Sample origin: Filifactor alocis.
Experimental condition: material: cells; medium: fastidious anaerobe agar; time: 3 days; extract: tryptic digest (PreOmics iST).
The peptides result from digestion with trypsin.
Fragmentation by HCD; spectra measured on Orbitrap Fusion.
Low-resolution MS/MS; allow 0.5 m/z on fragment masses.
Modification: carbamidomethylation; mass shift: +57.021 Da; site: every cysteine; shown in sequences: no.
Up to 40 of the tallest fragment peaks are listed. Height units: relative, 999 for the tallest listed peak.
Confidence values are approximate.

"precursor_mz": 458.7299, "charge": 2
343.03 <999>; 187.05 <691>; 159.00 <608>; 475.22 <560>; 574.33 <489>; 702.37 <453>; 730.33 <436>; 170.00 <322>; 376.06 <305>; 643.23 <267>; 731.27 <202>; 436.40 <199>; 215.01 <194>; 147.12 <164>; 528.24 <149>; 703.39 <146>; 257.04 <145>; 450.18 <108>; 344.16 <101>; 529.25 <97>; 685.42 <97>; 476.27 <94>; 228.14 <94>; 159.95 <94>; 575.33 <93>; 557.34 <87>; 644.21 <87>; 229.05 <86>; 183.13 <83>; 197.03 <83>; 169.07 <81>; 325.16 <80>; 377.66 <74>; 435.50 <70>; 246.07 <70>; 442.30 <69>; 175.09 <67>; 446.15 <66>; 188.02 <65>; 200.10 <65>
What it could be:
1. WSDGQPVK, probability 99%
Mass error: +0.2 ppm
Bonds covered: 6 of 7
From protein: ABC transporter, substrate-binding protein, family 5 (HMPREF0389_00804, D6GQ29)
Organism: Filifactor alocis
Observed mass: 915.445 Da
Peak identities: 343.03 = y3 | 574.33 = b5 | 730.33 = y7 | 643.23 = y6 | 731.27 = y7 13C | 147.12 = y1 | 528.24 = y5 | 228.14 = y2-H2O | 575.33 = b5 13C | 644.21 = y6 13C | 325.16 = y3-H2O | 446.15 = b4